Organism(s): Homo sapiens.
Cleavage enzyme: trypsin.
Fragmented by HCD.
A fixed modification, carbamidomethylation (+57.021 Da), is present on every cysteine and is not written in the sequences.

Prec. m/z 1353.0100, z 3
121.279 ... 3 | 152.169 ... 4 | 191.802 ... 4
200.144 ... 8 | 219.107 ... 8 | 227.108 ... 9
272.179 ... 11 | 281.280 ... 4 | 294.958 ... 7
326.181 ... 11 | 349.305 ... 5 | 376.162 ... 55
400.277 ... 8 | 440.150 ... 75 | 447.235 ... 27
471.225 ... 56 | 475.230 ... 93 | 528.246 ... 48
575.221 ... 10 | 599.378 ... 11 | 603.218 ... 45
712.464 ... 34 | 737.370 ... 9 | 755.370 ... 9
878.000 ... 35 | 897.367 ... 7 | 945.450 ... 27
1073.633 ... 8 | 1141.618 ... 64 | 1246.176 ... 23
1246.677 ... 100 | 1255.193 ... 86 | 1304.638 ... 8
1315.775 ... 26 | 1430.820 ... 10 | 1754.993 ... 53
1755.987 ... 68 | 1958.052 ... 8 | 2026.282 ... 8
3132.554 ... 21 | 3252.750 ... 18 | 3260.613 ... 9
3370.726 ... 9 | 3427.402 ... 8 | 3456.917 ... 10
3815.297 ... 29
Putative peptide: SLRPGVQEDSREHGQVPEVSDPQVDLEFVDLQAKPR, toss-up
Assigned peaks: 737.370 = b13-18(2+)